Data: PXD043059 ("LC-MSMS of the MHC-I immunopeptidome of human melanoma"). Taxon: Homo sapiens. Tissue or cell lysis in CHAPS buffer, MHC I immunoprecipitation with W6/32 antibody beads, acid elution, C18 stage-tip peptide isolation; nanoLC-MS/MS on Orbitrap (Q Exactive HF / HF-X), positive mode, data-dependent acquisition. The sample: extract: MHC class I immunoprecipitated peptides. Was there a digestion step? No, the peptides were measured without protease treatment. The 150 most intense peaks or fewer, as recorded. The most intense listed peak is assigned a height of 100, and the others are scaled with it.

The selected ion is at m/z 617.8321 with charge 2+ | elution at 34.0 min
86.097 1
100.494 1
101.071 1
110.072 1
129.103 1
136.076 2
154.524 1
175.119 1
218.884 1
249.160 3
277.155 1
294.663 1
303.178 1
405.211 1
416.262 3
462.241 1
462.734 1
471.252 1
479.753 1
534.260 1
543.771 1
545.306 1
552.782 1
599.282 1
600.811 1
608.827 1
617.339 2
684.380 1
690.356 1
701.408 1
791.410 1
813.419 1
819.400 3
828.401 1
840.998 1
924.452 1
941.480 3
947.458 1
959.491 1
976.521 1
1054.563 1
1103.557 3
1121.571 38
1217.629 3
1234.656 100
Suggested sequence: YLQEREQRL (0.90)
Mods: none
Calculated mass: 1233.6466 Da
Precursor error: +2.5 ppm
Cleavages seen: 7 of 8
From protein: Mitochondrial adenyl nucleotide antiporter SLC25A23 (SLC25A23, Q9BV35)
Location: 74-82
Species: Homo sapiens
Precursor neutral mass: 1233.650 Da
Stretches of unproven order: Y1-L2
Fragment assignments: 86.097: imm. L/I; 101.071: imm. Q; 136.076: imm. Y; 249.160: a2; 277.155: b2; 405.211: b3; 416.262: y3; 471.252: y7-NH3++; 479.753: y7++; 534.260: b4; 543.771: b8-NH3++; 545.306: y4; 608.827: p-H2O++; 684.380: y5-NH3; 690.356: b5; 701.408: y5; 791.410: a6; 813.419: y6-NH3; 819.400: b6; 941.480: y7-NH3; 947.458: b7; 1054.563: y8-NH3; 1103.557: b8; 1234.656: p